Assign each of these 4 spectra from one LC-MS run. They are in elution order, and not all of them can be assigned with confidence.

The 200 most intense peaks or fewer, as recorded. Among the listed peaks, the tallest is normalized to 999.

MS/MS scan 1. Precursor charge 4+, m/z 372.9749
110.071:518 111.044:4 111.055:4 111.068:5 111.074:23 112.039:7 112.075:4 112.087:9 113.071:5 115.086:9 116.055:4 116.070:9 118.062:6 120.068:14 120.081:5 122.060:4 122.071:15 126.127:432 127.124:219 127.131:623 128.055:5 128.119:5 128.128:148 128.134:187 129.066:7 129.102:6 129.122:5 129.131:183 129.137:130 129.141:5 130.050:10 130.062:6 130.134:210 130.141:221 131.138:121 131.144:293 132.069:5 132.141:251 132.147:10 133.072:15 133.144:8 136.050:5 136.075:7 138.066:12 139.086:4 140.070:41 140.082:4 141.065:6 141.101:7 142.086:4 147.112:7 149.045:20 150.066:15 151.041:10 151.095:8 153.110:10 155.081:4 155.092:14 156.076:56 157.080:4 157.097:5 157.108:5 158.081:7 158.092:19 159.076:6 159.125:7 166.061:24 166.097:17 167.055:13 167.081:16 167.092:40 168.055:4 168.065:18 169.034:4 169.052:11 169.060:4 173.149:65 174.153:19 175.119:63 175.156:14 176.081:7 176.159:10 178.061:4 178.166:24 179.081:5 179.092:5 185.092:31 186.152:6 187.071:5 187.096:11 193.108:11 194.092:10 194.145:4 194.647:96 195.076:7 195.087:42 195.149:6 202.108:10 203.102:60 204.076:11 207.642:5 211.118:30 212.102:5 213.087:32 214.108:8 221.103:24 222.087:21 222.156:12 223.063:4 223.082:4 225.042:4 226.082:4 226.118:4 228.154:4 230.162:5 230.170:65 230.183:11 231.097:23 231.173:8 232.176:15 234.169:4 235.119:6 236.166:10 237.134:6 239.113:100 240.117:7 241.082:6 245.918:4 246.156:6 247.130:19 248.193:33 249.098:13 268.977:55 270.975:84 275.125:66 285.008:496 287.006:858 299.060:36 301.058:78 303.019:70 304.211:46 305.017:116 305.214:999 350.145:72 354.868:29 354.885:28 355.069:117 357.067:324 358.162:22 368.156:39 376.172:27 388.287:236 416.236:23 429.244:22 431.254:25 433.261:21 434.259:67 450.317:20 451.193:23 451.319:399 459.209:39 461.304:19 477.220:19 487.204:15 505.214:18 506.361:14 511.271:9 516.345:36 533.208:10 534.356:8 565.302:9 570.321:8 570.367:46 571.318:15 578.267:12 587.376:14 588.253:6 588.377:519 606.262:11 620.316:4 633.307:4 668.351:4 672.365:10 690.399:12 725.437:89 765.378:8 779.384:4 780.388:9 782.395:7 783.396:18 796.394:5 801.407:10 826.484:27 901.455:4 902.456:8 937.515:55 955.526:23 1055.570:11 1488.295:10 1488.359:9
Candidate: no reliable match
Measured neutral mass: 1487.870 Da

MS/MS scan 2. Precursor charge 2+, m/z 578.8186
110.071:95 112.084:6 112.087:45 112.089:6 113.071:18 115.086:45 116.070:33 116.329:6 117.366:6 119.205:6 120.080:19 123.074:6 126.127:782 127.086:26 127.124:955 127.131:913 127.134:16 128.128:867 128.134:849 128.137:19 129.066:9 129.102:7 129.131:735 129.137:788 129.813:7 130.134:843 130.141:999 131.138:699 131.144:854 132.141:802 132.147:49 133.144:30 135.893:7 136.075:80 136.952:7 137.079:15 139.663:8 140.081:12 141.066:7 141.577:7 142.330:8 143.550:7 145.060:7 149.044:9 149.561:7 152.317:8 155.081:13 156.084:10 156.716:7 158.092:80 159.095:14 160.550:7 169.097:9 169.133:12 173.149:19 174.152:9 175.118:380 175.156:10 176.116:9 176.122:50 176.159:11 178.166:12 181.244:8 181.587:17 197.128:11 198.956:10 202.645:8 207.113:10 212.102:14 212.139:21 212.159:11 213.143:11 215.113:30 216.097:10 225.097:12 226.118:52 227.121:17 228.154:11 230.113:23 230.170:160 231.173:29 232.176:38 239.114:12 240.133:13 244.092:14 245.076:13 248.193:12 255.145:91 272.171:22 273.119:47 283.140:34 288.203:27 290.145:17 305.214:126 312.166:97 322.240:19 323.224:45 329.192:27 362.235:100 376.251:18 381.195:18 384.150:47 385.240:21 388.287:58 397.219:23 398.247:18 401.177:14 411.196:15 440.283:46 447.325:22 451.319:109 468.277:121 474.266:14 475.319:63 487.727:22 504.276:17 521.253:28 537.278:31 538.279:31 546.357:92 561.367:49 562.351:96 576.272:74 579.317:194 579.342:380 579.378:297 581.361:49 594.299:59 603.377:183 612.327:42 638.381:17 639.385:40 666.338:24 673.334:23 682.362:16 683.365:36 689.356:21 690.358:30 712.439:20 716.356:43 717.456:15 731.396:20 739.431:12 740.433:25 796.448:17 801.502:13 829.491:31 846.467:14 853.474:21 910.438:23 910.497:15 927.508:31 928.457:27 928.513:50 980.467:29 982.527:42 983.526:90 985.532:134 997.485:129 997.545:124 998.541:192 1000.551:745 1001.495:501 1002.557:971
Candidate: [TMTpro]-YLGTQDR - uncertain, 60%
Measured neutral mass: 1155.623 Da
Ions assigned: 112.087: Imm-R-NH3, 126.127: reporter, 127.124: reporter, 127.131: reporter, 127.134: reporter, 128.128: reporter, 128.134: reporter, 128.137: reporter, 129.131: reporter, 129.137: reporter, 130.134: reporter, 130.141: reporter, 131.138: reporter, 131.144: reporter, 132.141: reporter, 132.147: reporter, 133.144: reporter, 136.075: Imm-Y, 137.079: Imm-Y iso1, 158.092: y1-NH3, 159.095: y1-NH3 iso1, 175.118: y1, 176.122: y1 iso1, 273.119: y2-NH3, 290.145: y2, 305.214: cleaved tag, 401.177: y3-NH3, 440.283: a1, 468.277: b1, 576.272: y5, 581.361: b2, 638.381: b3, 689.356: y6, 739.431: b4
Probably mixed in: [TMTpro]-GIAGPQGPR (2+), giving 272.171: y2, 329.192: y3, 475.319: b2, 546.357: b3, 603.377: b4, 682.362: y7

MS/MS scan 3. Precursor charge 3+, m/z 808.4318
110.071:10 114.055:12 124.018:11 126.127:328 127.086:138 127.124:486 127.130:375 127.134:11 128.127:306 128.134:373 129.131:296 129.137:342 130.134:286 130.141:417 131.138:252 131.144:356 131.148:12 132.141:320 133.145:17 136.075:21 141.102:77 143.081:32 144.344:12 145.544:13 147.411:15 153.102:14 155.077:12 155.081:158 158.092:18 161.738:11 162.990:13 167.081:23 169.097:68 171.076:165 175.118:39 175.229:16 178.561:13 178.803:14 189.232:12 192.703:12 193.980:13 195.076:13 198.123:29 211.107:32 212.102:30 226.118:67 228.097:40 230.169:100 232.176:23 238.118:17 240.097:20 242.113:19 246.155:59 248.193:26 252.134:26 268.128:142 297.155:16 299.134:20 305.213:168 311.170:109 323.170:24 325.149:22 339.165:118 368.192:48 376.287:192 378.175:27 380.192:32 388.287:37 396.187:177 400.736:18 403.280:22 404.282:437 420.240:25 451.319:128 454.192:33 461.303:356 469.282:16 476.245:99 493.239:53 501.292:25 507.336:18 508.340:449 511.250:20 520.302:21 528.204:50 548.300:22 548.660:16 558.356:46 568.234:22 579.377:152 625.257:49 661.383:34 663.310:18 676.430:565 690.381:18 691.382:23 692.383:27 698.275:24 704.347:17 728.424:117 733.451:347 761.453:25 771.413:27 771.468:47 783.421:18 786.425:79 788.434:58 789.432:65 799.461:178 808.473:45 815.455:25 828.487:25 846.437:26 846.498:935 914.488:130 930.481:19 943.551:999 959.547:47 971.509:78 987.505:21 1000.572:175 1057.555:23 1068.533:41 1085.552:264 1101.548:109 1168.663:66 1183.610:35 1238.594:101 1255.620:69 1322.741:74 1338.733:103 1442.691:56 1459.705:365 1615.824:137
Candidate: no reliable match
Measured neutral mass: 2422.274 Da

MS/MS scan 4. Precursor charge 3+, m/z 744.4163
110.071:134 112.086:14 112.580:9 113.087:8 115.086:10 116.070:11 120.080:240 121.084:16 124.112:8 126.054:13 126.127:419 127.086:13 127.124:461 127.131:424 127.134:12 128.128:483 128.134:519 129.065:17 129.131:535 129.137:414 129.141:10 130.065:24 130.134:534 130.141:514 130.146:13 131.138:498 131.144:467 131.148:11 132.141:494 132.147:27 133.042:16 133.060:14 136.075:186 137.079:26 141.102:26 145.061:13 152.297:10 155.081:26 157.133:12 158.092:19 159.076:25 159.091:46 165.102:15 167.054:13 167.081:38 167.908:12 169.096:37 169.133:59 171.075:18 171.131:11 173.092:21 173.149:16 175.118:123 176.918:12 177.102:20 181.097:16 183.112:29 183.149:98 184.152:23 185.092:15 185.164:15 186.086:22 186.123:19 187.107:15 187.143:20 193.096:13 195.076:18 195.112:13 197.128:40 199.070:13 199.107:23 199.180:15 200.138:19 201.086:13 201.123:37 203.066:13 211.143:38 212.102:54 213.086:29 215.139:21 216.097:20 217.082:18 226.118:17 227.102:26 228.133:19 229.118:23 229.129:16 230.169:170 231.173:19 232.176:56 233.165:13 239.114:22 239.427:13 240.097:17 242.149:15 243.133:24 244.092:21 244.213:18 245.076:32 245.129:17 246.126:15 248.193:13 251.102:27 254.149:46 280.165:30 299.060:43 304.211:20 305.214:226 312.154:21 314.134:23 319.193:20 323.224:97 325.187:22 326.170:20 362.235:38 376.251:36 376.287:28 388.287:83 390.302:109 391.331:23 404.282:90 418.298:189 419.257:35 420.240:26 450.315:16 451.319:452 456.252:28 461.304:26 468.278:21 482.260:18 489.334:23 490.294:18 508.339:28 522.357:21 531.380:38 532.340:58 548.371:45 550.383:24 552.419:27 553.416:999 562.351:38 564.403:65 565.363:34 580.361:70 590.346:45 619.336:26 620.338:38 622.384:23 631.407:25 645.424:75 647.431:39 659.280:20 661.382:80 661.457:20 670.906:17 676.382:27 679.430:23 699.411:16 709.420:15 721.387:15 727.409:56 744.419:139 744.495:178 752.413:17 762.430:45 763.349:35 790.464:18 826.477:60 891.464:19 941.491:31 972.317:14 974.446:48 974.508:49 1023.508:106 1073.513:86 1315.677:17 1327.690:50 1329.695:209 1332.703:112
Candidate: none found
Measured neutral mass: 2230.227 Da

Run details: The biological source of the sample is Mus musculus. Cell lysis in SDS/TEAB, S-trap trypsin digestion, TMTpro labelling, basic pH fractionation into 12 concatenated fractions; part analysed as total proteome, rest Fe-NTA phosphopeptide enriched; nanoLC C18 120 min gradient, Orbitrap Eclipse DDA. The sample: material: chondrocytes; extract: total protein (unenriched); fraction: 02. The protein sample was treated with trypsin for digestion.